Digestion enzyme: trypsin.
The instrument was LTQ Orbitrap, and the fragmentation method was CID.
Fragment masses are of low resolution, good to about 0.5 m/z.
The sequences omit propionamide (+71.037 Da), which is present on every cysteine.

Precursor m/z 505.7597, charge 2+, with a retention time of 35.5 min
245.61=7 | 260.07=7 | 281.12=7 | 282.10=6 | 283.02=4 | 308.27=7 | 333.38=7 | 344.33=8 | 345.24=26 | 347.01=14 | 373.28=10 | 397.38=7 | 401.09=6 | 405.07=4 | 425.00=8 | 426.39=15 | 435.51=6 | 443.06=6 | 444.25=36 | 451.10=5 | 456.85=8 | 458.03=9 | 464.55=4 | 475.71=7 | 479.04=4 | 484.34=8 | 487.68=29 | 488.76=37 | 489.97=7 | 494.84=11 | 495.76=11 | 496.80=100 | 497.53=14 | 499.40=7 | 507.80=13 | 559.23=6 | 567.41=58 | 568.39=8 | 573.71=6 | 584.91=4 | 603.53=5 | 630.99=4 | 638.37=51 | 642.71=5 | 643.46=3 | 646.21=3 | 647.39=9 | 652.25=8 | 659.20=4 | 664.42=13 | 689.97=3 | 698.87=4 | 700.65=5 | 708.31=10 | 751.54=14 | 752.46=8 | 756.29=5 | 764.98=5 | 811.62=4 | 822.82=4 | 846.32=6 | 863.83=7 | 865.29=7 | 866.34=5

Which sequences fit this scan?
{"GSDLAGYTVK": "confident"}

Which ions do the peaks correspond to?
567.41 -> y5 | 638.37 -> y6 | 751.54 -> y7 | 373.28 -> b4 | 444.25 -> b5 | 664.42 -> b7 | 425.00 -> y8-18^2+ | 345.24 -> a4 | 496.80 -> precursor-18^2+ | 568.39 -> y5 isotope | 752.46 -> y7 isotope

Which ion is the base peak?
The identity of the m/z 496.80 peak is precursor-18^2+: the whole peptide after loss of water.

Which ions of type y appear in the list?
y5, y6 and y7.

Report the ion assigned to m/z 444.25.
m/z 444.25 represents b5, namely the first 5 residues (GSDLA), charge 1+.